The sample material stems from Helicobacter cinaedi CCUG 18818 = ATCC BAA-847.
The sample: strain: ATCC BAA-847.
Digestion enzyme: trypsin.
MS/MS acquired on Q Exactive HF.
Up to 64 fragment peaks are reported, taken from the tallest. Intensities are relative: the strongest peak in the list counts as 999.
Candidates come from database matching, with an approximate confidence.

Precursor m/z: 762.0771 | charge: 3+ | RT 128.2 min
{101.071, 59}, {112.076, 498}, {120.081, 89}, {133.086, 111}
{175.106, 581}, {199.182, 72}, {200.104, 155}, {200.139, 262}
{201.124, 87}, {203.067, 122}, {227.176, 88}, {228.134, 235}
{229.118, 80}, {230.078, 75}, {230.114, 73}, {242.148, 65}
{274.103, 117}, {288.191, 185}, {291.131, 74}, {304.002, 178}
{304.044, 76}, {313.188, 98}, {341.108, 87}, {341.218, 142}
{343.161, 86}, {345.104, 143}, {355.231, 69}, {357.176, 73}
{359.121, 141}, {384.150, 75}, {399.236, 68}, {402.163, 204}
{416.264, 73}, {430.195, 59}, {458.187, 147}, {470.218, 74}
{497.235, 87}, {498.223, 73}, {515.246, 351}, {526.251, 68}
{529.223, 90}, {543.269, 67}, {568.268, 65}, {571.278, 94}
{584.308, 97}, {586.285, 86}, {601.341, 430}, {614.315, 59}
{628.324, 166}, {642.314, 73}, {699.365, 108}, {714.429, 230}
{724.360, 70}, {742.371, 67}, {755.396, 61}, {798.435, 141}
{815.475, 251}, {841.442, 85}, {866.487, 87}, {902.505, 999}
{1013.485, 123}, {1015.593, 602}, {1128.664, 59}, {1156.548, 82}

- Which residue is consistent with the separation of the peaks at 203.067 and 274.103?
  The peaks are 71.036 apart, matching alanine (A) with residue mass 71.037.

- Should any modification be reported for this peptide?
  Negative.

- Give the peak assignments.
  y8 (902.505) | y9 (1015.593) | y5 (601.341) | b5 (515.246) | LN-CO internal (200.139) | y7 (815.475) | LN internal (228.134) | y6 (714.429) | b4 (402.163) | b6 (628.324) | AQ internal (200.104) | VEND internal (458.187) | END internal (359.121) | b8 (798.435) | b2 (203.067) | b3 (274.103) | b7 (699.365) | AQL internal (313.188) | y5-NH3 (584.308) | LI internal (227.176) | IS internal (201.124) | END-H2O internal (341.108) | b5-H2O (497.235) | VEN internal (343.161) | b11 (1156.548) | VE internal (229.118) | ND internal (230.078) | b4-H2O (384.150) | y3 (416.264) | b5-NH3 (498.223) | LI-CO internal (199.182) | QLI internal (355.231) | y3-NH3 (399.236) | QL internal (242.148) | imm(Q) (101.071) | y10 (1128.664)

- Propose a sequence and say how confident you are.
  {"SDAQLIAVENDIISTLNALQR": "firm"}